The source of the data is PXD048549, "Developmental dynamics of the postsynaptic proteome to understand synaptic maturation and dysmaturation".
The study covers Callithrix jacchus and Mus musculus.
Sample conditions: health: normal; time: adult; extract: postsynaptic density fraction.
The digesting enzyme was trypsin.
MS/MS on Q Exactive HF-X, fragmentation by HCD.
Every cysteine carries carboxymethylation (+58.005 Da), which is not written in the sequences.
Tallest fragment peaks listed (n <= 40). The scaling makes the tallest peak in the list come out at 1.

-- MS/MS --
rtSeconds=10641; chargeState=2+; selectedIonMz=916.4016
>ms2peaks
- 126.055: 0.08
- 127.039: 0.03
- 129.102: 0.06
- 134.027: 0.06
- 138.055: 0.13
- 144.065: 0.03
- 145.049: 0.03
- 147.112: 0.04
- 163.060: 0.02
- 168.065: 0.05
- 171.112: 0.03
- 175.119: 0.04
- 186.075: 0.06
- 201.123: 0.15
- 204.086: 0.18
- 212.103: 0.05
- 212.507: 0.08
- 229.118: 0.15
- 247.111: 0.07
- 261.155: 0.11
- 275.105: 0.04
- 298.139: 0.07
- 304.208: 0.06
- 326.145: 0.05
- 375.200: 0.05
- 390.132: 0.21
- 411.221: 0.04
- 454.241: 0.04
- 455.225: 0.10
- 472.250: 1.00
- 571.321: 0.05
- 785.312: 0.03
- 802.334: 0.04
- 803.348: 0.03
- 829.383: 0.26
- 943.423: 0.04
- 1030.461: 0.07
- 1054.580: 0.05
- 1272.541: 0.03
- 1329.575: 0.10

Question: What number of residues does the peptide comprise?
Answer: 16 residues in total.

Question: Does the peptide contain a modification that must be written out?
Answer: No modification to report.

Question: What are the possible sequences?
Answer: DICIGNQSNPCVPNNK (confidence 99%)

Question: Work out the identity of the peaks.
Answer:
472.25  y4
829.38  y7
390.13  b3
229.12  b2
201.12  a2
261.16  y2
455.23  y4-NH3
1329.58  y12
247.11  int IC-CO
1030.46  y9
129.10  y1-H2O
326.15  int PNN
212.10  int NP
571.32  y5
375.20  y3
275.11  int IC
802.33  b7
943.42  y8
454.24  y4-H2O
147.11  y1
171.11  int IG
785.31  b7-NH3

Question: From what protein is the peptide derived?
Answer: Glutamate receptor ionotropic, NMDA 2B (Grin2b, Q01097, Mus musculus), residues 1443 to 1458 (shared; other genes: 1).

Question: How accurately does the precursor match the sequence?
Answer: The calculated value is m/z 916.4011, and the resulting error is +0.5 ppm.